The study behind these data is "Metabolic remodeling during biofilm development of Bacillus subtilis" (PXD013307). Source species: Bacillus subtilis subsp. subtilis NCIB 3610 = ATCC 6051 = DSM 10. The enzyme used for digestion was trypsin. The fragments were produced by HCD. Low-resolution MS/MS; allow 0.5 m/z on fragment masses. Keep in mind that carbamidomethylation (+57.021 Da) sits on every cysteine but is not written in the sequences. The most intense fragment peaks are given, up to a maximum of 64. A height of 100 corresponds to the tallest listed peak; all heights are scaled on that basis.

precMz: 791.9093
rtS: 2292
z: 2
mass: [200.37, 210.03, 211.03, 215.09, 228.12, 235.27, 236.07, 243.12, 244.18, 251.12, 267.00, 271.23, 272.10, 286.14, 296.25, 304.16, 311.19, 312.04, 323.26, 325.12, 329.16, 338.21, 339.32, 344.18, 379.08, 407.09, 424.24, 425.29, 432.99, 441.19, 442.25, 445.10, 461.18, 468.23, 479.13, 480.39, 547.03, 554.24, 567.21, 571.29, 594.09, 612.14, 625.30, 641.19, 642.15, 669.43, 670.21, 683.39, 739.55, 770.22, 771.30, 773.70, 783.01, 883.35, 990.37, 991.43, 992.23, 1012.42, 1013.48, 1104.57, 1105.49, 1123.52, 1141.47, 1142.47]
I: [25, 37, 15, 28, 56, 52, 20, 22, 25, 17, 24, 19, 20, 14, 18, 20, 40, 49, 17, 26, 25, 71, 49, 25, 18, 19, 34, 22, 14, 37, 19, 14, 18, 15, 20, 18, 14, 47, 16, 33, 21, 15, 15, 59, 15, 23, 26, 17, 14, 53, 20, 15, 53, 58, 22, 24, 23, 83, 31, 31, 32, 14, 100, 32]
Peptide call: QVTLEELESIHER [secure]
Modifications: none
Precursor error: +2.6 ppm
Matched intensity: 47%
Backbone bonds with an ion: 10 of 12
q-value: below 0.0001
Taxon: Bacillus subtilis
Neutral mass: 1581.804 Da
Peak assignments: 1141.47 = y9, 1012.42 = y8, 641.19 = y5, 883.35 = y7, 228.12 = b2, 770.22 = y6, 783.01 = p-H2O²⁺, 312.04 = b3-NH3, 554.24 = y4, 311.19 = b3-H2O, 441.19 = y3, 210.03 = b2-H2O, 424.24 = b4-H2O, 571.29 = b5, 1013.48 = y8 isotope, 329.16 = b3, 304.16 = y2, 771.30 = y6 isotope, 642.15 = y5 isotope, 1123.52 = y9-H2O, 286.14 = y2-H2O